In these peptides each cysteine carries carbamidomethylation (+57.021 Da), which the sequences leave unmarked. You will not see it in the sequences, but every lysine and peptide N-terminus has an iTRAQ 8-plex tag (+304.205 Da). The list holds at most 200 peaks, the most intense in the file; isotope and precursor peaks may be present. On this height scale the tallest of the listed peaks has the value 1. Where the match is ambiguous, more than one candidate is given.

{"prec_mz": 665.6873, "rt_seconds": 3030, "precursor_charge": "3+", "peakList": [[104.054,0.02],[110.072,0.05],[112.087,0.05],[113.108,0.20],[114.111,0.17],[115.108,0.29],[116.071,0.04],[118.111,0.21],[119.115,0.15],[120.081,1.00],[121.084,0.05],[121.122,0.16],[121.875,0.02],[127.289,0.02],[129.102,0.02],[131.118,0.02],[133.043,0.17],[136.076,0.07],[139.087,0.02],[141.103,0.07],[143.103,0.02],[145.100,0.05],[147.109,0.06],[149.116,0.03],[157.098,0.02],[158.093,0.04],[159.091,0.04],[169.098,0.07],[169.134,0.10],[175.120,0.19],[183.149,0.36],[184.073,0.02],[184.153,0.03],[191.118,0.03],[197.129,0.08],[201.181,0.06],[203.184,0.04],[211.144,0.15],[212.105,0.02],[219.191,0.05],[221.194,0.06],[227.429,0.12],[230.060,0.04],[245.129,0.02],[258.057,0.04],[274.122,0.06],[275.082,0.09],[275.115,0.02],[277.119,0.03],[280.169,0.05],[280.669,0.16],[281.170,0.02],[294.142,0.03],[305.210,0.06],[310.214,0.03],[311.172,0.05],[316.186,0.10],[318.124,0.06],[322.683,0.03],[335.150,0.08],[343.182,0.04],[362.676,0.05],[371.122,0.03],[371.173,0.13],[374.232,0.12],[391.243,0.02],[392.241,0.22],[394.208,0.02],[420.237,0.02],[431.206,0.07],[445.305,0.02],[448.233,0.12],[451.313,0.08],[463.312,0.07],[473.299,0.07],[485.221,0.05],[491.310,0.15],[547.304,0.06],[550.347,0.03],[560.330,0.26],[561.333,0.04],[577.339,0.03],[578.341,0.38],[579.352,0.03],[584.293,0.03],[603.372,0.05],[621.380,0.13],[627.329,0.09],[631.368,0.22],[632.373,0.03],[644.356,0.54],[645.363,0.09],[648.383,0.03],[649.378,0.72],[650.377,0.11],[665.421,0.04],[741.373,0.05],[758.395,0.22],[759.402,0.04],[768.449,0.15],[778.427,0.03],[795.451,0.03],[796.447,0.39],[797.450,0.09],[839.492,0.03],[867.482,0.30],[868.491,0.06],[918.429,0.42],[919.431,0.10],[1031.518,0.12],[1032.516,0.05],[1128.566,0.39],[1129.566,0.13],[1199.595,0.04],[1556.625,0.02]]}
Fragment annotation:
m/z 112.087: imm(R-NH3)
m/z 113.108: reporter ion
m/z 114.111: reporter ion
m/z 115.108: reporter ion
m/z 118.111: reporter ion
m/z 119.115: reporter ion
m/z 121.122: reporter ion
m/z 133.043: imm(C(cam))
m/z 141.103: AP-CO internal
m/z 158.093: y1-NH3
m/z 169.098: AP internal
m/z 169.134: PV-CO internal
m/z 175.120: y1
m/z 183.149: PL-CO internal
m/z 184.153: PL-CO internal iso1
m/z 197.129: PV internal
m/z 211.144: PL internal
m/z 274.122: LC internal
m/z 275.082: CN internal
m/z 305.210: cleaved tag
m/z 310.214: PVL internal
m/z 311.172: NPV internal
m/z 318.124: y2-NH3
m/z 322.683: y5^2
m/z 335.150: y2
m/z 371.173: PLC internal
m/z 392.241: b1
m/z 431.206: y3-NH3
m/z 448.233: y3
m/z 463.312: a2
m/z 473.299: b2-H2O
m/z 485.221: PLCN internal
m/z 491.310: b2
m/z 547.304: y4
m/z 550.347: a3
m/z 560.330: b3-H2O
m/z 561.333: b3-H2O iso1
m/z 578.341: b3
m/z 627.329: y5-NH3
m/z 631.368: b4-H2O
m/z 632.373: b4-H2O iso1
m/z 644.356: y5
m/z 645.363: y5 iso1
m/z 649.378: b4
m/z 650.377: b4 iso1
m/z 741.373: y6-NH3
m/z 758.395: y6
m/z 759.402: y6 iso1
m/z 778.427: b5-H2O
m/z 796.447: b5
m/z 797.450: b5 iso1
m/z 839.492: a6
m/z 867.482: b6
m/z 868.491: b6 iso1
m/z 918.429: y7
m/z 919.431: y7 iso1
m/z 1031.518: y8
m/z 1032.516: y8 iso1
m/z 1128.566: y9
m/z 1129.566: y9 iso1
m/z 1199.595: y10
Sequence: SVSAFAPLCNPVLCR 99%
Elemental formula: C80[13C]7H143N24[15N]O24S2
Precursor error: +0.8 ppm
Matched intensity: 72%
Bond coverage: 14 of 14
Organism: Capra hircus
Order taken from the database: none

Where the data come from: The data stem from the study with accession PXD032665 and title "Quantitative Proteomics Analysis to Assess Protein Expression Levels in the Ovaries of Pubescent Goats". The sample originates from Capra hircus. Proteins were subjected to digestion with trypsin. Acquisition instrument: Q Exactive HF.